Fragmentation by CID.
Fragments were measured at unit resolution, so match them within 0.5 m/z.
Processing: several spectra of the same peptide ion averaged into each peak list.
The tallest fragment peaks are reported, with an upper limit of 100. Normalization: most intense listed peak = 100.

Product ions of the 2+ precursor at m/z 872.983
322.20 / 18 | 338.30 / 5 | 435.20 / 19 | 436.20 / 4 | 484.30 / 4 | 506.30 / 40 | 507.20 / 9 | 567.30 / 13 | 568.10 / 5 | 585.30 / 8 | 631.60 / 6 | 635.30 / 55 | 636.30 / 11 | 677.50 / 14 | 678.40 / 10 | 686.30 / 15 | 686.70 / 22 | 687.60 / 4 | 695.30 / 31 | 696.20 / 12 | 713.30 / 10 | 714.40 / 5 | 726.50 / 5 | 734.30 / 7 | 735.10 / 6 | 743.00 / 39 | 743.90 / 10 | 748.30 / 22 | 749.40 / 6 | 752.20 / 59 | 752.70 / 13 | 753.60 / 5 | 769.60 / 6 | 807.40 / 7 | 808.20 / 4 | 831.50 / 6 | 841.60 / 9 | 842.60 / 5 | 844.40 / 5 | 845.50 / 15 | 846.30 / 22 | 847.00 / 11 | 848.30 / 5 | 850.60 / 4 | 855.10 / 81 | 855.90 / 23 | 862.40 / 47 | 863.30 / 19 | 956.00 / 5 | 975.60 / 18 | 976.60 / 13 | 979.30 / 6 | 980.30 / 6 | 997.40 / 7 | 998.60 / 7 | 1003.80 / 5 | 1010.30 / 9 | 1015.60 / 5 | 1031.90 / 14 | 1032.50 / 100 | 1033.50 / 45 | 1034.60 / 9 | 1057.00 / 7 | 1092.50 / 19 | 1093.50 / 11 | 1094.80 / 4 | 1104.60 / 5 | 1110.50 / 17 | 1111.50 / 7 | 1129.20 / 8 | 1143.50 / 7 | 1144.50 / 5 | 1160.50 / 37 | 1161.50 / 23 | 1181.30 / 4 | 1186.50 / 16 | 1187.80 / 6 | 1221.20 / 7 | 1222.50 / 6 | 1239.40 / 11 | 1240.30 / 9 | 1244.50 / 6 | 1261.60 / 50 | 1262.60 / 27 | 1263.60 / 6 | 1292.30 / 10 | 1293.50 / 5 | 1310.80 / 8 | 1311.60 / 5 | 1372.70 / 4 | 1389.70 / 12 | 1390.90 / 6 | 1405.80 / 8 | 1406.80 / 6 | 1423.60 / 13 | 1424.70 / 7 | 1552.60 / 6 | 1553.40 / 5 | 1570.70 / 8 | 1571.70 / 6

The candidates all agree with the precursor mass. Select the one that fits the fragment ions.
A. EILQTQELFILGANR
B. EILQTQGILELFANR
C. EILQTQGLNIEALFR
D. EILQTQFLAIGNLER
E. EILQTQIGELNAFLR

The answer is C, EILQTQGLNIEALFR.

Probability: 0.99
Matched peaks:
322.20 → y2
435.20 → y3
436.20 → y3 13C
484.30 → b4
506.30 → y4
507.20 → y4 13C
567.30 → b5-H2O
585.30 → b5
635.30 → y5
636.30 → y5 13C
686.30 → y12-H2O++
695.30 → b6-H2O or y12++
713.30 → b6
714.40 → b6 13C
743.00 → y13-H2O++
748.30 → y6
749.40 → y6 13C
752.20 → y13++ or b7-H2O
844.40 → y7-H2O
862.40 → y7
863.30 → y7 13C
975.60 → y8
976.60 → y8 13C
997.40 → b9
1032.50 → y9
1033.50 → y9 13C
1092.50 → b10-H2O
1110.50 → b10
1111.50 → b10 13C
1143.50 → y10-NH3
1144.50 → y10-NH3 13C
1160.50 → y10
1161.50 → y10 13C
1222.50 → b11-NH3
1244.50 → y11-NH3
1261.60 → y11
1262.60 → y11 13C
1372.70 → y12-NH3
1389.70 → y12
1405.80 → b13-H2O
1423.60 → b13
1424.70 → b13 13C
1570.70 → b14
1571.70 → b14 13C